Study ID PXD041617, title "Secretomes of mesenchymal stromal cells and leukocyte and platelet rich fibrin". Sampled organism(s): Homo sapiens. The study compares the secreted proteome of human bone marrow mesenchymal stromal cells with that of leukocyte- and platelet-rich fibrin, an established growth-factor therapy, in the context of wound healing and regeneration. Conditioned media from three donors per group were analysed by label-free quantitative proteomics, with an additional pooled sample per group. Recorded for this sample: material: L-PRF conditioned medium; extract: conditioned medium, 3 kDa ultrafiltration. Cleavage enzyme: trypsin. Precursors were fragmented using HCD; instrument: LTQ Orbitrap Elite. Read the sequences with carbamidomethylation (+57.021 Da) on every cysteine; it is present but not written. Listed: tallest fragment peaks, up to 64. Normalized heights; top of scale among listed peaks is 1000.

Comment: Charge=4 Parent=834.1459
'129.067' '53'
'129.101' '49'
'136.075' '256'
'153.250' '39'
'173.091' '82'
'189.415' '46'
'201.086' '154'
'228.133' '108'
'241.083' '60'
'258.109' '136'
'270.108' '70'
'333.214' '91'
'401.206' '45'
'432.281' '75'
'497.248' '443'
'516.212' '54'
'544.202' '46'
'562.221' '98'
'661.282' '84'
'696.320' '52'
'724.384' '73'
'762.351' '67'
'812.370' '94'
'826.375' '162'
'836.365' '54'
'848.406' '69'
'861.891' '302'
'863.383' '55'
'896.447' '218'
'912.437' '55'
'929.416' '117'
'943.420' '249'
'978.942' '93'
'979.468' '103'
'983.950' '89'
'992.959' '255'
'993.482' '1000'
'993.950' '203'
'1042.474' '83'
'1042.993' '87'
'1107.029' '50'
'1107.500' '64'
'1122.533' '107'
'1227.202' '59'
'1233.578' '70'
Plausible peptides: {"AEISFEDRKDGSCGVAYVVQEPGDYEVSVK": "90%"}
Molecular formula: C144H221N37O52S | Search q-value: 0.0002 | From protein: Filamin-A (FLNA, P21333) | Organism: Homo sapiens | Neutral mass: 3332.554 Da
Labelled peaks:
129.101  y1-H2O
136.075  imm Y
173.091  a2
201.086  b2
228.133  internal VQ
258.109  internal QE
270.108  internal PGD
333.214  y3
401.206  b4
432.281  y4
497.248  y9 2+
661.282  internal PGDYEV
724.384  y6
826.375  b15 2+
861.891  b16 2+
896.447  y8
943.420  b17 2+
983.950  b18-H2O 2+
992.959  b18 2+
993.482  y9
1042.474  b19 2+
1122.533  y10
1233.578  y11-NH3